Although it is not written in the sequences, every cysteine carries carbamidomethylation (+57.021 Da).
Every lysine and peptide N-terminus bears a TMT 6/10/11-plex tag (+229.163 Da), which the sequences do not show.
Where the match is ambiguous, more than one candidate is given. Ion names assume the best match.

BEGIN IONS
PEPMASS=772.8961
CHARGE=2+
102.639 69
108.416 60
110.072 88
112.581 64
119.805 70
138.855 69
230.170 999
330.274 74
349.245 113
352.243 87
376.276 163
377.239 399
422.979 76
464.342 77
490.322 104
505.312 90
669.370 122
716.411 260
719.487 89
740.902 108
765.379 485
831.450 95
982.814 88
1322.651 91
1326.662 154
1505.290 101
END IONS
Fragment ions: 230.170 tag ion, 349.245 a1, 376.276 y1, 377.239 b1, 490.322 b2, 505.312 y2, 716.411 y4-CH4SO, 740.902 precursor-CH4SO 2+, 765.379 b4
Peptide matches: {"FLCDM[Oxidation]QEK": 0.99}
Molecular formula: C61[13C]8H111N13[15N]2O20S2
Share of listed intensity explained: 65%
Bonds covered: 5 of 7
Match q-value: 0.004
Protein match: Isochorismatase domain-containing protein 2 (ISOC2, Q96AB3)
Protein positions: 19-26
Species: Homo sapiens

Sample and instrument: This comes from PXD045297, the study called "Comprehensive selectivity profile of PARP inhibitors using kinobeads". This one is from Homo sapiens. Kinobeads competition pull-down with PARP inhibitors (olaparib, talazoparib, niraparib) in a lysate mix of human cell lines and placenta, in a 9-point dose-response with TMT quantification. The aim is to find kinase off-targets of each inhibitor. Recorded for this sample: material: lysate mix of HEK293, K-562, HepG2 cells and placenta; method: kinobeads pull-down, TMT labelled. Digestion protease: trypsin.